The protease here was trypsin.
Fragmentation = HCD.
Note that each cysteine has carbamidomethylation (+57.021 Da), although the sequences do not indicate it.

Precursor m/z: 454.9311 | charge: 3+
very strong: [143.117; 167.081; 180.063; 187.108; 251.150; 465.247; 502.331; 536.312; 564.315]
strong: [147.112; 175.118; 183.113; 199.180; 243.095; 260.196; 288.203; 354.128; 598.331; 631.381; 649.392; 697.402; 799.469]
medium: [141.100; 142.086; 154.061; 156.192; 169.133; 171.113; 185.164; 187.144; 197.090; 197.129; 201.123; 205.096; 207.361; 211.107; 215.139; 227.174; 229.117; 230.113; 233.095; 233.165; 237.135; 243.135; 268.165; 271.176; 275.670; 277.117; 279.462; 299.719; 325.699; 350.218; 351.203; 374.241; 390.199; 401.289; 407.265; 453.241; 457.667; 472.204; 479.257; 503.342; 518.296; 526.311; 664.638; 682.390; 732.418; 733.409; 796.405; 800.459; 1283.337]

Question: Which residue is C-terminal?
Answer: Arginine [R].

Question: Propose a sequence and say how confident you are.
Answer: DVIHVPAETLLR
Estimated confidence: 99%
Other possibilities: n/a

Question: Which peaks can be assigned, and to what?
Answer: 175.12 = y1 | 187.11 = a2 | 197.09 = b2-H2O | 268.17 = int VPA | 271.18 = y2-NH3 | 288.20 = y2 | 350.22 = int VIH | 401.29 = y3 | 465.25 = b4 | 502.33 = y4 | 518.30 = y9(2+) | 564.32 = b5 | 631.38 = y5 | 732.42 = b7 | 799.47 = y7

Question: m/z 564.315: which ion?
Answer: m/z 564.315: b5, the first 5 residues (DVIHV), charge 1+.

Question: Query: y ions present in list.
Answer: y1, y2, y3, y4, y5, y7 and y9.

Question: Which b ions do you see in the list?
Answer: b4, b5 and b7.

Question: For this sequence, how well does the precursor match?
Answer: theoretical_mz=454.9295; error=+3.5 ppm.